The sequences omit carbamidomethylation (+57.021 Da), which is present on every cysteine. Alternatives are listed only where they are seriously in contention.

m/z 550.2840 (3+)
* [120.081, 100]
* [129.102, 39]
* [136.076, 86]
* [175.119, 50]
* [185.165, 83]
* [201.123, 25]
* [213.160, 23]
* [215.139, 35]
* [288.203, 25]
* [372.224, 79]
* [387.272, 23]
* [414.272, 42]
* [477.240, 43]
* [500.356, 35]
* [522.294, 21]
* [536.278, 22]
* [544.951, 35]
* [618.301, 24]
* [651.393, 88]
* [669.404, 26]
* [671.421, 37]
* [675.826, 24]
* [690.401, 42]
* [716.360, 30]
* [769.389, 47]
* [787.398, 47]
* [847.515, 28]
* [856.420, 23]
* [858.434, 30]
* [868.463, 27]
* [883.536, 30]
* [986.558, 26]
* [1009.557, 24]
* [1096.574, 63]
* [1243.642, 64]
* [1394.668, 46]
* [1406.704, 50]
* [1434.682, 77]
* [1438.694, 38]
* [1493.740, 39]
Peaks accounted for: imm. F (120.081), imm. Y (136.076), y1 (175.119), a2 (215.139), y6 (769.389), y7 (868.463), y9 (1096.574), y10 (1243.642), y11 (1406.704)
Ranked matches:
* EIYFDLVDHDKVR: 98%
Monoisotopic mass: 1647.8257 Da
Precursor mass error: +2.7 ppm
Share of listed intensity explained: 31%
Backbone bonds with an ion: 6 of 12

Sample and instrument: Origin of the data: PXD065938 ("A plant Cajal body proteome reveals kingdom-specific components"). Material from Nicotiana benthamiana was analysed. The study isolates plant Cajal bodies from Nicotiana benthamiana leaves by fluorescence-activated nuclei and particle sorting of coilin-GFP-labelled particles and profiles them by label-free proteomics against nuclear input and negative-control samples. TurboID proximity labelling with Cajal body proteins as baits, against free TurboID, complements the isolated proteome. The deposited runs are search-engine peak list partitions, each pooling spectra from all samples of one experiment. The enzyme used for digestion was trypsin. The peak lists were processed by MaxQuant, which moves fragments of known charge to their 1+ m/z.